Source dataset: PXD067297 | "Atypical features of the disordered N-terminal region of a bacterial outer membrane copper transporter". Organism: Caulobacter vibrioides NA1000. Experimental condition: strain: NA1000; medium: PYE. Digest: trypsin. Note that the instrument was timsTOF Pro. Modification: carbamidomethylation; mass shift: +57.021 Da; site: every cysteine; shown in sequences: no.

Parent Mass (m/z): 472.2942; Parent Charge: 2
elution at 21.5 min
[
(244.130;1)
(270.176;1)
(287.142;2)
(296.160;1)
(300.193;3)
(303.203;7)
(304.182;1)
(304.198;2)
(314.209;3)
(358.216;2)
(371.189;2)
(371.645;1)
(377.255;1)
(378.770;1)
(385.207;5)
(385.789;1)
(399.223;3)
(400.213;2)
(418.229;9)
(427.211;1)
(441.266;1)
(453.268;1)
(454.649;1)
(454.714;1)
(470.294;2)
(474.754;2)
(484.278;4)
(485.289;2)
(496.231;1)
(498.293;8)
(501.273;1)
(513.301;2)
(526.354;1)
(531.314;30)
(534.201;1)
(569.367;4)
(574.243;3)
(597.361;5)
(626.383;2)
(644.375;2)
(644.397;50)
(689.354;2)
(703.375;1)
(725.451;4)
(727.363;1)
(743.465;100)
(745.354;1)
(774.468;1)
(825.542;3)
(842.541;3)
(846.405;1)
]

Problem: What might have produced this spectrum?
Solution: TVVLIDGVK
ID confidence: secure

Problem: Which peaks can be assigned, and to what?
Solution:
b3+	300.193
y3+	303.203
int. IDGV	385.207
int. LIDG	399.223
y4-H2O+	400.213
y4+	418.229
y5-H2O+	513.301
b5+	526.354
y5+	531.314
y6-H2O+	626.383
y6+	644.397
y7-H2O+	725.451
y7+	743.465
y8+	842.541

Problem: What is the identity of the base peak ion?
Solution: The signal at m/z 743.465 corresponds to y7+, namely the last 7 residues (VLIDGVK), charge 1+.

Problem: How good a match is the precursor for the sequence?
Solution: Compared with the calculated m/z (472.2948), the error amounts to -1.2 ppm.